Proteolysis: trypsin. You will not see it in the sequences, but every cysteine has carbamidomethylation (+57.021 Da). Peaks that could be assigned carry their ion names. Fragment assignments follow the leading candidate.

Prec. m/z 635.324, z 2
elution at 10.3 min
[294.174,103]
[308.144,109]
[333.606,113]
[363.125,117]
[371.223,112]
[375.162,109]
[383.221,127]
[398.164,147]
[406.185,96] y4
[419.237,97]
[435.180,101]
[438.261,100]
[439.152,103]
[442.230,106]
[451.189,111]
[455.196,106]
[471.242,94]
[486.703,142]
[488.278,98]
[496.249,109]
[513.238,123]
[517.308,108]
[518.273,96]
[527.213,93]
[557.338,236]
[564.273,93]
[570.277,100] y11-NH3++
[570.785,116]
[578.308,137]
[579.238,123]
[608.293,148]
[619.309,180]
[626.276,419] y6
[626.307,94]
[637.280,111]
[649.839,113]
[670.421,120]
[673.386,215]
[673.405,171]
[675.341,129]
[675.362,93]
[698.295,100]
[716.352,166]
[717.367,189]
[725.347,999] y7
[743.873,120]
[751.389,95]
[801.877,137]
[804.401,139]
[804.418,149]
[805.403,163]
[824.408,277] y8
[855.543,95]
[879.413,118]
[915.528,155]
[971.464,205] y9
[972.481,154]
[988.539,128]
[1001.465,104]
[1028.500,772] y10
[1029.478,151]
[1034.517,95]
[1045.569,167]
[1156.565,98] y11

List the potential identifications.
#1 LQGFVVGYN(deam)GSK	high